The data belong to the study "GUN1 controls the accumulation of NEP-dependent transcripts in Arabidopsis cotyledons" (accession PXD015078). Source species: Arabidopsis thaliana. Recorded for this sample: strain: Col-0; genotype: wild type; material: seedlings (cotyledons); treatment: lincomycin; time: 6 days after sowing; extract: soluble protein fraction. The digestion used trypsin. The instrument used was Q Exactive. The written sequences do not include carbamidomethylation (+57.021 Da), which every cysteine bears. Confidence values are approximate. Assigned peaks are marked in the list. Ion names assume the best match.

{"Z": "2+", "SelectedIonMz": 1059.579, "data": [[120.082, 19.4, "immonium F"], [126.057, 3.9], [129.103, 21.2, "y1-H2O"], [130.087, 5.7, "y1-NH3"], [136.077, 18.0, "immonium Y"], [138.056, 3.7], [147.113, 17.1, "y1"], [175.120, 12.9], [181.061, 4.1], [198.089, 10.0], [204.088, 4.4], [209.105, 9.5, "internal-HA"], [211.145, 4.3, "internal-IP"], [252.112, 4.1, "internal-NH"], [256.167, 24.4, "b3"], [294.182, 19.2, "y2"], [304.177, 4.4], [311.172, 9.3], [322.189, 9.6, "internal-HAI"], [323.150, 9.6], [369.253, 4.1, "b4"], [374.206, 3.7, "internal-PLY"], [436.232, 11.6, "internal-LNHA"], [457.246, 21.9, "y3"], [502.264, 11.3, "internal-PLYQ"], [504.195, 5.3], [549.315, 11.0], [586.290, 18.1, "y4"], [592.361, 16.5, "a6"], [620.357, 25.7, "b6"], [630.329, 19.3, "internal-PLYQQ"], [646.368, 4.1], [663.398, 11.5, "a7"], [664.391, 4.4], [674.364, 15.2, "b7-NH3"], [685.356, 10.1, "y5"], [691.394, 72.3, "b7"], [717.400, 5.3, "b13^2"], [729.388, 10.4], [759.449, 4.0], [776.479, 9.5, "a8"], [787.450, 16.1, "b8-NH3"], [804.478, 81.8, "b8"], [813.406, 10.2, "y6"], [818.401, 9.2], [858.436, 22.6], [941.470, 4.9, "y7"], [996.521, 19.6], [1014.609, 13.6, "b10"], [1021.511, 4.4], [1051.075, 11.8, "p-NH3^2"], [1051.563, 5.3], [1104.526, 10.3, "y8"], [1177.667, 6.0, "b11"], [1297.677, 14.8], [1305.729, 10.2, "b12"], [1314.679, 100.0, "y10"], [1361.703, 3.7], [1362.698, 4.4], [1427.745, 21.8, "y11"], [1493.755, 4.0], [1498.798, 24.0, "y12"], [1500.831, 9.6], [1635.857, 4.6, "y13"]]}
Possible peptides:
  AALLNHAIPLYQQVEYFK	firm, 99%
Modified residues: none
Molecular formula: C101H152N24O26
Explained intensity: 78%
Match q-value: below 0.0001
Observed mass: 2117.143 Da
Order not shown by the fragments: A1-L3, P9-L10